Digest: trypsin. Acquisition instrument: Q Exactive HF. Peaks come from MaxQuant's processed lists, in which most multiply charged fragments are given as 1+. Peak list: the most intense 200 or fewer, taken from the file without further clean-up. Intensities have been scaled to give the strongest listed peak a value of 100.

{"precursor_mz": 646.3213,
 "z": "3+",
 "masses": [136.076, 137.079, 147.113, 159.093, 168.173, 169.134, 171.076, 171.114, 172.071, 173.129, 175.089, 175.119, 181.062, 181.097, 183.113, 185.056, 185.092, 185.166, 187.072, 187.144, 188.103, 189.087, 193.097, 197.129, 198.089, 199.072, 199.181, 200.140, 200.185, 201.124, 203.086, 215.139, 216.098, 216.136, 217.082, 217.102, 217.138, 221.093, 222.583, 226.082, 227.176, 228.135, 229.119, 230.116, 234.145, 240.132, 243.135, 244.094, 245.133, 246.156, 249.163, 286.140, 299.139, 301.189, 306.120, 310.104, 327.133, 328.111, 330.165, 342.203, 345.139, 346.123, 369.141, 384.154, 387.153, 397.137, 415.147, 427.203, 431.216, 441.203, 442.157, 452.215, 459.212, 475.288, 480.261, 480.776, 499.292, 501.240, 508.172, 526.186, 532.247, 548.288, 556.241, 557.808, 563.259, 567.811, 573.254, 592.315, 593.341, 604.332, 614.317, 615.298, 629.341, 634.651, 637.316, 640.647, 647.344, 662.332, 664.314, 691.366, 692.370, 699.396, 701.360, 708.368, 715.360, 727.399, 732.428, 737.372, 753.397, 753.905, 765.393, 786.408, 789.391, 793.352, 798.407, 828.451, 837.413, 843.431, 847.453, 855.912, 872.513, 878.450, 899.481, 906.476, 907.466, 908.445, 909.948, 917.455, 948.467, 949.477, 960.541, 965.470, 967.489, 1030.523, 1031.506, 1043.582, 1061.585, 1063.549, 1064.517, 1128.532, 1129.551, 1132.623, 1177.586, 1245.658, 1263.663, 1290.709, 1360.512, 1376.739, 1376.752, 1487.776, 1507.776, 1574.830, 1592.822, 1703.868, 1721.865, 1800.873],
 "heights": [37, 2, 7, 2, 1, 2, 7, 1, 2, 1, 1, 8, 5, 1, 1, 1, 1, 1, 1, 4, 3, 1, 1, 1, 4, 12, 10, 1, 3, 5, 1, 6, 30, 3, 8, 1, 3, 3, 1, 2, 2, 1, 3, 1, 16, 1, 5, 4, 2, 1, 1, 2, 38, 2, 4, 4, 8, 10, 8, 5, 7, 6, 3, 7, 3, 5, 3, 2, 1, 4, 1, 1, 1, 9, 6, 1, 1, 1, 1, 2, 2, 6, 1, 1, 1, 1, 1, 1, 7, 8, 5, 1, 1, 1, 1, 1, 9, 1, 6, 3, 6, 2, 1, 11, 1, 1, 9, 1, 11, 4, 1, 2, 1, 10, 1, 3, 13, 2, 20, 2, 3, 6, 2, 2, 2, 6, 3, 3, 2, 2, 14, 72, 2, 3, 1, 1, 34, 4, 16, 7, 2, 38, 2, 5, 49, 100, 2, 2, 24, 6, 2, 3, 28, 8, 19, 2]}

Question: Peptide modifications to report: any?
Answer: Negative.

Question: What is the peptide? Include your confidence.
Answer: TNESEIMATIDKEGAISK [very high]

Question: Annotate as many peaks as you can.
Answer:
147.11	y1
234.15	y2
475.29	y5
604.33	y6
732.43	y7
847.45	y8
960.54	y9
480.78	y9++
1061.59	y10
1132.62	y11
1263.66	y12
1376.75	y13
753.40	y14++
1592.82	y15
1721.87	y16
216.10	b2
345.14	b3
216.14	y2-H2O
201.12	y4-NH3++
1043.58	y10-H2O
557.81	y11-H2O++
1245.66	y12-H2O
1487.78	y14-H2O
1703.87	y16-H2O
909.95	y17-NH3++
198.09	b2-H2O
199.07	b2-NH3
327.13	b3-H2O
328.11	b3-NH3
415.15	b4-NH3
188.10	a2
640.65	p-NH3+++
175.09	internal MA-CO
187.07	internal EG
187.14	internal TI-CO
189.09	internal ES-CO
197.13	internal TI-H2O
203.09	internal MA
215.14	internal TI
217.08	internal ES
217.14	internal IM-CO
226.08	internal NE-H2O
229.12	internal ID
243.14	internal EI
244.09	internal NE
245.13	internal IM
330.17	internal SEI
346.12	internal ESE
459.21	internal ESEI
217.10	b2 M+1
753.91	y14++ M+1

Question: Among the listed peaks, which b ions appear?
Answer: b2 and b3.

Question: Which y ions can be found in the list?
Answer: y1, y2, y5, y6, y7, y8, y9, y10, y11, y12, y13, y14, y15 and y16.